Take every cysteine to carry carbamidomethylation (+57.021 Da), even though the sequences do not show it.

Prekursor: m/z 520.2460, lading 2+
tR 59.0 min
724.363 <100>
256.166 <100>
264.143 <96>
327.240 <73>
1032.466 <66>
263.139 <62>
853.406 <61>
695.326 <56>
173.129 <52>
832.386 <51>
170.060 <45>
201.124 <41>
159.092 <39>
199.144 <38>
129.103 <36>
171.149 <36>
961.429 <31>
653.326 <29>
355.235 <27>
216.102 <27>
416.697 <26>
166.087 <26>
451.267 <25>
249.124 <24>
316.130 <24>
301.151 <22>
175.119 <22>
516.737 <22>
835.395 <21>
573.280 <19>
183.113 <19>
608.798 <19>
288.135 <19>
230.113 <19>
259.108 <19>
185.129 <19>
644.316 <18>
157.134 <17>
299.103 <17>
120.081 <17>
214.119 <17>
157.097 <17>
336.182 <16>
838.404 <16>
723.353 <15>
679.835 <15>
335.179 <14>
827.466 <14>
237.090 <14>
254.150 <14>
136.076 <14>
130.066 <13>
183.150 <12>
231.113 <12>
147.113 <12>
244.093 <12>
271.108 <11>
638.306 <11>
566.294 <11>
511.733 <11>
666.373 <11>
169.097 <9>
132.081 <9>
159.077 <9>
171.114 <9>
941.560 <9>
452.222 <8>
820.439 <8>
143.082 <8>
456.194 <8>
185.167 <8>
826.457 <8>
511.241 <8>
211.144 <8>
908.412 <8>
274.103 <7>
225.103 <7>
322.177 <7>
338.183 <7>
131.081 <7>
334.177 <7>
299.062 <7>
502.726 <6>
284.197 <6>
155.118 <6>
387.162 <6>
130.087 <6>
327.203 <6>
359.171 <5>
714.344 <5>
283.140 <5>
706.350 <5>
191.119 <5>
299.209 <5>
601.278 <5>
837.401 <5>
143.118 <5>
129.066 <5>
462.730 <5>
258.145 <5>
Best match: WEASDLYR - 0.99
Mods: none
Monoisotopic mass: 1038.4771 Da
Explained intensity: 20%
Cleavages seen: 7 of 7
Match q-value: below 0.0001
Fragment ions: 175.119 is y1 | 338.183 is y2 | 451.267 is y3 | 566.294 is y4 | 653.326 is y5 | 724.363 is y6 | 853.406 is y7 | 316.130 is b2 | 706.350 is y6-18 | 835.395 is y7-18 | 288.135 is a2 | 359.171 is a3 | 511.241 is parent-18^2+ | 511.733 is parent-17^2+ | 274.103 is int ASD | 136.076 is imm(Y) | 159.092 is imm(W)
Looks chimeric with: LSAAAIAEHGWYNR/3 at m/z 520.26, with 201.124 is b2 | 638.306 is y4 | 695.326 is y5 | 832.386 is y6 | 961.429 is y7 | 1032.466 is y8

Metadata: Biological source: Moorella thermoacetica ATCC 39073. Experimental condition: strain: ATCC 39073. The protein sample was treated with trypsin for digestion. These are HCD spectra acquired on Orbitrap Fusion Lumos.